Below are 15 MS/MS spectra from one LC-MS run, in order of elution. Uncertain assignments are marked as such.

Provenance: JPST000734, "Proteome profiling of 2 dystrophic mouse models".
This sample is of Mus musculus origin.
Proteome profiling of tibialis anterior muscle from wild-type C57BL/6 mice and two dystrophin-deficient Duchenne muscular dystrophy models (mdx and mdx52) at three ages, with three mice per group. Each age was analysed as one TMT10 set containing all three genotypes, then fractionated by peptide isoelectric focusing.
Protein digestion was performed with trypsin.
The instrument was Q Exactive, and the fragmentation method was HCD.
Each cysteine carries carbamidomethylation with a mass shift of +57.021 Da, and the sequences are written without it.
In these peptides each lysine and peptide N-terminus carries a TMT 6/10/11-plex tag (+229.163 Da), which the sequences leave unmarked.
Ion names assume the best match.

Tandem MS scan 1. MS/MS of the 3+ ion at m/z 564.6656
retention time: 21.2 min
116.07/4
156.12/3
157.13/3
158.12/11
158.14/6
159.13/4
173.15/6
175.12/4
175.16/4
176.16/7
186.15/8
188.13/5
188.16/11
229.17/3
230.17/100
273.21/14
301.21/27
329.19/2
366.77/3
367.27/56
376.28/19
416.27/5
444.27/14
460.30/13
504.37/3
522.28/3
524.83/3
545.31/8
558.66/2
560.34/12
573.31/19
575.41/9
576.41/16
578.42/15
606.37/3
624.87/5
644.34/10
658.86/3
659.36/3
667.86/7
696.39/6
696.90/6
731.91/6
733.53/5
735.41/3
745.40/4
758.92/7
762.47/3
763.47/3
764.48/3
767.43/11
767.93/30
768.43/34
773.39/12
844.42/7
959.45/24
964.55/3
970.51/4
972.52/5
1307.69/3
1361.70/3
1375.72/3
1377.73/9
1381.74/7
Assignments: none made
Leading candidate: no confident match

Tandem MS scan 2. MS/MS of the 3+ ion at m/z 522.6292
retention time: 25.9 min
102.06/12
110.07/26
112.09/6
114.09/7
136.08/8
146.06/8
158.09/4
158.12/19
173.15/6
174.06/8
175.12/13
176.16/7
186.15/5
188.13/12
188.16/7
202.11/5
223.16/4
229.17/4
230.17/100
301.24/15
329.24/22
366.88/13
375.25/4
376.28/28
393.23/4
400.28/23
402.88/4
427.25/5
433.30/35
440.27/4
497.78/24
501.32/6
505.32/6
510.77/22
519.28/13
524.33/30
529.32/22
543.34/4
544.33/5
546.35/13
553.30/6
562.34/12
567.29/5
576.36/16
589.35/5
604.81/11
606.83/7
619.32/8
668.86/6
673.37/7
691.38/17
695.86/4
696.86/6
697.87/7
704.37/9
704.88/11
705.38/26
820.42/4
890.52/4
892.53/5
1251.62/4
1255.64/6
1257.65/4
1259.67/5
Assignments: 376.28 y1; 433.30 y2; 562.34 y3; 691.38 y4; 519.28 y6^2; 619.32 y8^2; 329.24 b1; 400.28 b2; 529.32 b3; 567.29 b7^2; 544.33 y3-18; 673.37 y4-18; 510.77 y6-17^2; 301.24 a1; 501.32 a3; 102.06 immonium E; 112.09 immonium R-17; 230.17 tag ion
Leading candidate: VAEW[Trp->Kynurenin]REEGK, 90%
Error: +2.7 ppm | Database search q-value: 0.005

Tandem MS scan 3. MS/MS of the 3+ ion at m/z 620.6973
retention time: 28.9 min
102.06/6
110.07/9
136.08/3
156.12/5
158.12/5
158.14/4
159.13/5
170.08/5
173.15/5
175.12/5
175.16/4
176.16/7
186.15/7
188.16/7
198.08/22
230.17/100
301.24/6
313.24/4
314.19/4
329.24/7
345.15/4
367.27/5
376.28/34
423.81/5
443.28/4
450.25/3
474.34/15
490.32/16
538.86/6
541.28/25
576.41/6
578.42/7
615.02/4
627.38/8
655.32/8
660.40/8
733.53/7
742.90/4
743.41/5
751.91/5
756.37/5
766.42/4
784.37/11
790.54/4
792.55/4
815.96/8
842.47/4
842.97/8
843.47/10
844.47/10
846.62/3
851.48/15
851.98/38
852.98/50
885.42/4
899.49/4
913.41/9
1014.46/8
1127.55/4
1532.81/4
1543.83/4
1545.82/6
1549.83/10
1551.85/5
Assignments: 376.28 y1; 733.53 y2; 367.27 y2^2; 846.62 y3; 423.81 y3^2; 474.34 y4^2; 538.86 y5^2; 660.40 y7^2; 766.42 y9^2; 329.24 b1; 541.28 b3; 655.32 b4; 784.37 b5; 913.41 b6; 1014.46 b7; 1127.55 b8; 742.90 b9^2; 301.24 a1; 756.37 a5; 885.42 a6; 615.02 prec-17^3; 102.06 immonium E; 230.17 tag ion; 743.41 b9^2 iso1
Leading candidate: VD[Dehydrated]DNEETIKK, 45%; or VDD[Dehydrated]NEETIKK, 45%
Localization is not certain.

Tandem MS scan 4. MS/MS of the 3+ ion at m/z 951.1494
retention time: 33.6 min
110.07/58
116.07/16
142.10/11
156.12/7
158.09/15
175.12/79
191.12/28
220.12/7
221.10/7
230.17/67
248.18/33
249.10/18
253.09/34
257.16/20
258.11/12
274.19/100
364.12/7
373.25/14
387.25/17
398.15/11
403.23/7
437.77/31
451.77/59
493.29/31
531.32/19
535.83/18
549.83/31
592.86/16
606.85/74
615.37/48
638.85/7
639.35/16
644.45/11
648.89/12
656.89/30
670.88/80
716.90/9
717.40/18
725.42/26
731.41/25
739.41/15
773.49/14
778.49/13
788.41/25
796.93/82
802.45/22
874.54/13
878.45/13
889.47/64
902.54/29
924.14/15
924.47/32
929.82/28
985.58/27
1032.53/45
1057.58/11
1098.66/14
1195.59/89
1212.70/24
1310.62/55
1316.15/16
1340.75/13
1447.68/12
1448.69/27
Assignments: 175.12 y1; 274.19 y2; 403.23 y3; 731.41 y6; 802.45 y7; 889.47 y8; 1032.53 y9; 1195.59 y10; 1310.62 y11; 1447.68 y12; 644.45 b2; 773.49 b3; 387.25 b3^2; 902.54 b4; 451.77 b4^2; 638.85 b7^2; 158.09 y1-17; 257.16 y2-17; 985.58 b5-64; 1098.66 b6-64; 1212.70 b7-64; 874.54 a4; 929.82 prec-64^3; 110.07 immonium H; 230.17 tag ion
Leading candidate: GKEEM[Oxidation]LNQHDYE[Methyl]SASLQEVR, 90%
Error: +1.4 ppm | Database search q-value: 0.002

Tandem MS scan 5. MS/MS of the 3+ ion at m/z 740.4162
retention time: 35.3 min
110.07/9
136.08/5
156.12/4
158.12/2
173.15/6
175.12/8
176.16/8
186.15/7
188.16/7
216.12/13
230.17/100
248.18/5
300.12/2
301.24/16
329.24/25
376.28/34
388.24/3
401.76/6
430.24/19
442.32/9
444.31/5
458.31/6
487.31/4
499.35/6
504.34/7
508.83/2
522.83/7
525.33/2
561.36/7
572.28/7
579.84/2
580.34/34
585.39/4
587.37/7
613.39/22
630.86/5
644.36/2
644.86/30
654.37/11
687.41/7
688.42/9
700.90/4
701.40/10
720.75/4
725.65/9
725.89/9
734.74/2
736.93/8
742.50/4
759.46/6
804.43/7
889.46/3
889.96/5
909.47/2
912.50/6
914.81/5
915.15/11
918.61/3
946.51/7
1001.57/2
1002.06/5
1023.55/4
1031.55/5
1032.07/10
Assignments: 376.28 y1; 918.61 y4; 525.33 y5^2; 654.37 y7^2; 889.46 y12^2; 329.24 b1; 442.32 b2; 499.35 b3; 613.39 b4; 912.50 b7; 301.24 a1; 585.39 a4; 734.74 prec-17^3; 300.12 internal PSN[Deamidated]; 230.17 tag ion; 889.96 y12^2 iso1
Leading candidate: VLGNPSN[Deamidated]EEMNAKK, 98%
Error: +1.4 ppm | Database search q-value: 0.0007

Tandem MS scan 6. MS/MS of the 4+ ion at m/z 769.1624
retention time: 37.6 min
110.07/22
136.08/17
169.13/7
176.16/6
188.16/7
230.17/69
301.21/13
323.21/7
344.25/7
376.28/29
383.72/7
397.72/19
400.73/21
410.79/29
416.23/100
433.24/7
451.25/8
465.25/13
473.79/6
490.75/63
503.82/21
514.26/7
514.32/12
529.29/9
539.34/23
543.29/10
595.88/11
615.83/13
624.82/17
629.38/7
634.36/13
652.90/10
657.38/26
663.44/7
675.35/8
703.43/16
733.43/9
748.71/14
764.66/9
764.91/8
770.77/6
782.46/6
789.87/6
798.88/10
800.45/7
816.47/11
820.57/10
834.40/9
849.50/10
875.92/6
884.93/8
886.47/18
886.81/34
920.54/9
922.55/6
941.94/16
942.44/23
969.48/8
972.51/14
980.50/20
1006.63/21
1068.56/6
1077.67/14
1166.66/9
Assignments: 376.28 y1; 820.57 y3; 410.79 y3^2; 1006.63 y5; 503.82 y5^2; 1077.67 y6; 539.34 y6^2; 595.88 y7^2; 652.90 y8^2; 703.43 y9^2; 782.46 y11^2; 886.47 y20^3; 301.21 b1; 416.23 b2; 800.45 b5; 400.73 b5^2; 465.25 b6^2; 543.29 b8^2; 624.82 b9^2; 675.35 b10^2; 798.88 b12^2; 834.40 b13^2; 884.93 b14^2; 941.94 b15^2; 969.48 b7-17; 1068.56 b8-17; 789.87 b12-18^2; 875.92 b14-18^2; 764.66 prec-17^4; 514.26 internal LRDE; 136.08 immonium Y; 230.17 tag ion; 764.91 prec-17^4 iso1; 886.81 y20^3 iso1; 942.44 b15^2 iso1
Leading candidate: ADLRDEGVYTCSATNLAGESKK picked at isotope +1, 99%
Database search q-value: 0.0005

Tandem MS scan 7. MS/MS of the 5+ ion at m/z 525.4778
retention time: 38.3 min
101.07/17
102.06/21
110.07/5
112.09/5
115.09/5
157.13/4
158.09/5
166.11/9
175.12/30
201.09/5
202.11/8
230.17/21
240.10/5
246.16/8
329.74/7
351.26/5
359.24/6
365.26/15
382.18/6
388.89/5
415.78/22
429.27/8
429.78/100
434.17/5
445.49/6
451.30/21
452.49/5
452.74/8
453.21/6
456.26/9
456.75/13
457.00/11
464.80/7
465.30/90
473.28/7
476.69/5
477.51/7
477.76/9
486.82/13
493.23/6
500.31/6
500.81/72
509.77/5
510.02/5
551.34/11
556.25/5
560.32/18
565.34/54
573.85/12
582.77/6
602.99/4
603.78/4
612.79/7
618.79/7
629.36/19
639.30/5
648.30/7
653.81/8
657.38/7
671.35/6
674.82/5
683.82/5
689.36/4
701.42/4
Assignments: 175.12 y1; 246.16 y2; 359.24 y3; 473.28 y4; 560.32 y5; 556.25 y10^2; 612.79 y11^2; 648.30 y12^2; 683.82 y13^2; 329.74 b2^2; 365.26 b3^2; 429.78 b4^2; 465.30 b5^2; 500.81 b6^2; 565.34 b7^2; 629.36 b8^2; 158.09 y1-17; 456.26 y4-17; 476.69 y8-17^2; 603.78 y11-18^2; 639.30 y12-18^2; 674.82 y13-18^2; 201.09 internal AE; 101.07 immonium Q; 102.06 immonium E; 112.09 immonium R-17; 230.17 tag ion
Leading candidate: AKAEAAEQAALAANQESNIAR plus a calcium ion in place of two protons (+37.947 Da), site not determined, 90%

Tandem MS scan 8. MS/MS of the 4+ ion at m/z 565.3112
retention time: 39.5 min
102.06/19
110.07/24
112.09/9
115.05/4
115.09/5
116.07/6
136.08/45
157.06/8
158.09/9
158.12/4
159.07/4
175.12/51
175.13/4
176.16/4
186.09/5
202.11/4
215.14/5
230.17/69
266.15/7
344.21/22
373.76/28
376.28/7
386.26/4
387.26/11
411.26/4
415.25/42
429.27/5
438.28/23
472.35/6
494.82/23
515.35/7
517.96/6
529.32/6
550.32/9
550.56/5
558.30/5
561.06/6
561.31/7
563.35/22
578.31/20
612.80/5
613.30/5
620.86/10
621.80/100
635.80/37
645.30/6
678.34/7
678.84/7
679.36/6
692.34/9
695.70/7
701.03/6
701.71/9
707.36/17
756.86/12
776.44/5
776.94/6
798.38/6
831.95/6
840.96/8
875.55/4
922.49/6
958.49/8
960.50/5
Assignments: 175.12 y1; 373.76 y4^2; 875.55 y5; 438.28 y5^2; 494.82 y6^2; 563.35 y7^2; 620.86 y8^2; 776.44 y11^2; 517.96 y11^3; 840.96 y12^2; 922.49 y13^2; 344.21 b1; 415.25 b2; 578.31 b3; 707.36 b4; 635.80 b9^2; 692.34 b10^2; 756.86 b11^2; 158.09 y1-17; 515.35 y2-17; 429.27 y5-18^2; 831.95 y12-18^2; 798.38 b12-18^2; 387.26 a2; 550.32 a3; 561.06 prec-17^4; 215.14 internal TL; 102.06 immonium E; 110.07 immonium H; 112.09 immonium R-17; 136.08 immonium Y; 230.17 tag ion; 561.31 prec-17^4 iso1; 776.94 y11^2 iso1
Leading candidate: NAYEES[Dehydrated]LDHLETLKR, 50%; or NAYEE[Dehydrated]SLDHLETLKR, 25%; or NAYEESLD[Dehydrated]HLETLKR, 10%
Localization is not certain.

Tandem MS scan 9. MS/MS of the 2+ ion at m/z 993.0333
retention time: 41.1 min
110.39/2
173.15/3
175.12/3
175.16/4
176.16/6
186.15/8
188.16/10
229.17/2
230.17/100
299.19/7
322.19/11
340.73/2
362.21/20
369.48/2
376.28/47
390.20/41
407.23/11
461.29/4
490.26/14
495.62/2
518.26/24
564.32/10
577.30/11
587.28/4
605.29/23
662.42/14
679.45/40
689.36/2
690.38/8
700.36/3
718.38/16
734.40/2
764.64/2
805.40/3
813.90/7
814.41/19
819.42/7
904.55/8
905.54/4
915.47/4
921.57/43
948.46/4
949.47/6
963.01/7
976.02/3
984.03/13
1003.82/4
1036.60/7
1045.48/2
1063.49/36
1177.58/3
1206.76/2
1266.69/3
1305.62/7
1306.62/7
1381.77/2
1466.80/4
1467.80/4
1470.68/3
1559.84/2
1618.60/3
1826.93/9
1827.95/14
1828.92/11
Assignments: 376.28 y1; 679.45 y3; 921.57 y5; 1036.60 y6; 1266.69 y8; 1466.80 y10; 390.20 b1; 518.26 b2; 605.29 b3; 718.38 b4; 819.42 b5; 948.46 b6; 1063.49 b7; 1305.62 b9; 662.42 y3-17; 904.55 y5-17; 587.28 b3-18; 700.36 b4-18; 1045.48 b7-18; 362.21 a1; 490.26 a2; 577.30 a3; 690.38 a4; 984.03 prec-17^2; 230.17 tag ion; 949.47 b6 iso1; 1306.62 b9 iso1; 1467.80 y10 iso1
Leading candidate: CQSLTEDLEFRK picked at isotope +1, 99%
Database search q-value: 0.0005

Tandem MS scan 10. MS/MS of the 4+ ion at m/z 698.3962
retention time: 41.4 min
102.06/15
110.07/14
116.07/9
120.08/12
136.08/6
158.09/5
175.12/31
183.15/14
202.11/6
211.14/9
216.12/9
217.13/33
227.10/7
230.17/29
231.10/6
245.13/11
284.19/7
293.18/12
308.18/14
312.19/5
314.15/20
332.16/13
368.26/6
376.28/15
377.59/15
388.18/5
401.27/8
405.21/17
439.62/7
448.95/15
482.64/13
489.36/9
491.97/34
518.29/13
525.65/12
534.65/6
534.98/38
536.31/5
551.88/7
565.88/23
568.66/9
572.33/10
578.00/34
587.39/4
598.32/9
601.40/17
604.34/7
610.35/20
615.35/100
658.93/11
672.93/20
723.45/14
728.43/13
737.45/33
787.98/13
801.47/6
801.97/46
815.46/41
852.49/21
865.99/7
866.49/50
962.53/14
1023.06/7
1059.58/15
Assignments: 175.12 y1; 405.21 y3; 518.29 y4; 615.35 y5; 308.18 y5^2; 728.43 y6; 815.46 y7; 962.53 y8; 1059.58 y9; 565.88 b4^2; 377.59 b4^3; 601.40 b5^2; 401.27 b5^3; 672.93 b6^2; 448.95 b6^3; 737.45 b7^2; 491.97 b7^3; 801.97 b8^2; 534.98 b8^3; 866.49 b9^2; 578.00 b9^3; 610.35 b10^3; 158.09 y1-17; 388.18 y3-17; 598.32 y5-17; 1023.06 b12-18^2; 183.15 internal LP-28; 211.14 internal LP; 217.13 internal PF-28; 227.10 internal EP; 231.10 internal TE; 245.13 internal PF; 312.19 internal PLT; 314.15 internal PFS-18; 332.16 internal PFS; 102.06 immonium E; 120.08 immonium F; 230.17 tag ion
Leading candidate: KKGEAE[Methyl]EEEPFSLPLTER, 85%; or something unlisted, 15%
Error: +4.9 ppm | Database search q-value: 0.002

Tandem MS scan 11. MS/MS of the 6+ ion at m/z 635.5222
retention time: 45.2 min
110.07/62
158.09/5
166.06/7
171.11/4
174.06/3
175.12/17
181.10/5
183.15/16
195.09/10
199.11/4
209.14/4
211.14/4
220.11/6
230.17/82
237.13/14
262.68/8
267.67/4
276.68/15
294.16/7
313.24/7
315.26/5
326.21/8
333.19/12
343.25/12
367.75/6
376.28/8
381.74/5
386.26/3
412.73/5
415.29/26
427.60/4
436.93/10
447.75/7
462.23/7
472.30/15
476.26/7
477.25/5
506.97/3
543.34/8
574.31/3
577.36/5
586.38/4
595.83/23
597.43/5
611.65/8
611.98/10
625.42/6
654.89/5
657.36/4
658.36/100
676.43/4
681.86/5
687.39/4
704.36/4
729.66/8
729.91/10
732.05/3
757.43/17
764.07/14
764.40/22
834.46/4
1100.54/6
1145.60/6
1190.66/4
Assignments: 175.12 y1; 333.19 y3; 462.23 y4; 704.36 y6; 1190.66 y8; 595.83 y8^2; 681.86 y10^2; 1145.60 y17^2; 764.07 y17^3; 343.25 b1; 472.30 b2; 543.34 b3; 658.36 b4; 757.43 b5; 447.75 b6^2; 476.26 b7^2; 654.89 b8^2; 436.93 b8^3; 506.97 b10^3; 158.09 y1-17; 315.26 a1; 171.11 internal PT-28; 181.10 internal PT-18; 183.15 internal PL-28; 195.09 internal HG; 199.11 internal PT; 209.14 internal VH-28; 211.14 internal PL; 237.13 internal VH; 294.16 internal VHG; 415.29 internal GK; 625.42 internal GKPL; 110.07 immonium H; 230.17 tag ion; 764.40 y17^3 iso1
Leading candidate: LEADVHGKPLPTIEW[Dioxidation]LRGDKEIEESAR, 80%; or something unlisted, 20%

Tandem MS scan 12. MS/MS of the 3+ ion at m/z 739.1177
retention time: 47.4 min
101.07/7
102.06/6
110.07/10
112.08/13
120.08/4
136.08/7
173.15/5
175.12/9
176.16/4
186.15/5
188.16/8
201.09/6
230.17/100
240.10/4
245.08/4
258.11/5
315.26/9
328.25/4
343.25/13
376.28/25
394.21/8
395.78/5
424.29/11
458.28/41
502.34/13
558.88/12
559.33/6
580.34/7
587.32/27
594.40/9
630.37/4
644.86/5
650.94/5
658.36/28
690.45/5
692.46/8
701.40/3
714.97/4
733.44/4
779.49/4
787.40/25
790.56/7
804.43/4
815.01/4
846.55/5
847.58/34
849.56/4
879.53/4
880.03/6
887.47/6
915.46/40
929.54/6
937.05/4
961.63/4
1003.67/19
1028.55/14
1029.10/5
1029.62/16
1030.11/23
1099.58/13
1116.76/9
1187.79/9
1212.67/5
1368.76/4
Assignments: 376.28 y1; 790.56 y3; 395.78 y3^2; 847.58 y4; 424.29 y4^2; 1003.67 y5; 502.34 y5^2; 1116.76 y6; 558.88 y6^2; 1187.79 y7; 594.40 y7^2; 937.05 y13^2; 343.25 b1; 1028.55 b7; 1099.58 b8; 1212.67 b9; 1368.76 b10; 315.26 a1; 733.44 prec-17^3; 101.07 immonium Q; 102.06 immonium E; 230.17 tag ion
Leading candidate: LE[Methyl]EAE[Methyl]QAALRGGKK, 30%; or LEE[Methyl]AE[Methyl]QAALRGGKK, 30%; or LE[Methyl]E[Methyl]AEQAALRGGKK, 30%
Localization is not certain.

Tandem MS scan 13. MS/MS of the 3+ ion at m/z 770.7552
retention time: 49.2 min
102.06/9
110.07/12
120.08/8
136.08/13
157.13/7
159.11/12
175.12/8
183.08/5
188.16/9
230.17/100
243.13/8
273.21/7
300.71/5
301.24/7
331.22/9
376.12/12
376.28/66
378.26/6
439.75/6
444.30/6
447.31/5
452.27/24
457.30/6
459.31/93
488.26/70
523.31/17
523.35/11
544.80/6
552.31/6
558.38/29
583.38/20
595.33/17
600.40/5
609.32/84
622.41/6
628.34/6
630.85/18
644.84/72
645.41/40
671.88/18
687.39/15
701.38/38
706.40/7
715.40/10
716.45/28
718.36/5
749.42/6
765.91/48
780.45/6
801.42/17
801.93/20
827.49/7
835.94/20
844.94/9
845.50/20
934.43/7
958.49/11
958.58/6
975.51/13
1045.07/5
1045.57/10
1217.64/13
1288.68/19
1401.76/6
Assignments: 376.28 y1; 523.31 y2; 780.45 y5; 331.22 b1; 444.30 b2; 600.40 b3; 300.71 b3^2; 975.51 b6; 488.26 b6^2; 544.80 b7^2; 1217.64 b8; 609.32 b8^2; 1288.68 b9; 644.84 b9^2; 1401.76 b10; 701.38 b10^2; 765.91 b11^2; 801.42 b12^2; 844.94 b13^2; 459.31 y2-64; 558.38 y3-64; 645.41 y4-64; 716.45 y5-64; 958.58 y7-64; 583.38 b3-17; 958.49 b6-17; 835.94 b13-18^2; 749.42 prec-64^3; 243.13 internal IE; 376.12 internal PM[Dioxidation]D; 102.06 immonium E; 230.17 tag ion; 801.93 b12^2 iso1
Leading candidate: TIRPM[Dioxidation]DIEAIEASVM[Oxidation]K, 85%; or something unlisted, 15%
Error: +2.6 ppm | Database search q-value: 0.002

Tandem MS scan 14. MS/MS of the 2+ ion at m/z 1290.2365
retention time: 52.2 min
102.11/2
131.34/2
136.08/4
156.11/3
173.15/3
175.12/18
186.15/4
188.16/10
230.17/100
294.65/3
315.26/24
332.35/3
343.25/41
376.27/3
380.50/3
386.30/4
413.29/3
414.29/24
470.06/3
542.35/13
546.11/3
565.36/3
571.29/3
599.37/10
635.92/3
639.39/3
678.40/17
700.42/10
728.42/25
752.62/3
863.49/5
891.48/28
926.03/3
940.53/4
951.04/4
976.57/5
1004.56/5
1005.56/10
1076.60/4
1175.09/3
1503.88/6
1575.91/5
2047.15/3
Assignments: 175.12 y1; 678.40 y5; 1503.88 y10; 926.03 y13^2; 343.25 b1; 414.29 b2; 542.35 b3; 599.37 b4; 728.42 b5; 891.48 b6; 1004.56 b7; 951.04 b13^2; 315.26 a1; 386.30 a2; 700.42 a5; 863.49 a6; 976.57 a7; 940.53 internal PEKIEN; 136.08 immonium Y; 230.17 tag ion; 1005.56 b7 iso1
Leading candidate: LAQGEYIAPEKIENIYLR picked at isotope +1, 99%
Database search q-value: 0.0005

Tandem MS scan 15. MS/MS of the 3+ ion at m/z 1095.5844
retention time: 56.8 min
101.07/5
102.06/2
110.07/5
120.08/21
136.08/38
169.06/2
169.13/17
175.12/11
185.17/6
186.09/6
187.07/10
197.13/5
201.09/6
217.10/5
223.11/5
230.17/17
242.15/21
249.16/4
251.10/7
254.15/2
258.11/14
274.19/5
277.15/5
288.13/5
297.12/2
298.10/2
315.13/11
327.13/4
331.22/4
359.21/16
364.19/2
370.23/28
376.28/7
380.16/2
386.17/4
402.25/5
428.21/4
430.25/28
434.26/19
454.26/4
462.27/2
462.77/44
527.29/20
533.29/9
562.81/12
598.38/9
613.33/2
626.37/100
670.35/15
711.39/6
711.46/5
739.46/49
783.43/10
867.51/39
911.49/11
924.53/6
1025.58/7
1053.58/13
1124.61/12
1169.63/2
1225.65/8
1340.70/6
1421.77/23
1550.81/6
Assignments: 175.12 y1; 274.19 y2; 533.29 y4; 670.35 y5; 783.43 y6; 911.49 y7; 1225.65 y11; 613.33 y11^2; 1421.77 y13; 711.39 y13^2; 1550.81 y14; 359.21 b1; 430.25 b2; 626.37 b4; 739.46 b5; 867.51 b6; 924.53 b7; 1053.58 b8; 1124.61 b9; 1340.70 b11-18; 331.22 a1; 402.25 a2; 598.38 a4; 711.46 a5; 1025.58 a8; 169.06 internal GE-18; 169.13 internal PV-28; 186.09 internal QG; 187.07 internal GE; 197.13 internal PV; 201.09 internal EA; 223.11 internal SY-28; 242.15 internal LQ; 249.16 internal YL-28; 251.10 internal SY; 254.15 internal PVG; 258.11 internal GEA; 277.15 internal YL; 297.12 internal QGE-18; 315.13 internal QGE; 364.19 internal SYL; 386.17 internal QGEA; 428.21 internal LQGE; 101.07 immonium Q; 102.06 immonium E; 110.07 immonium H; 120.08 immonium F; 136.08 immonium Y; 230.17 tag ion
Leading candidate: EAPVLQGEAFSYLVEPVGGSIQLHCVVR picked at isotope +1, 99%
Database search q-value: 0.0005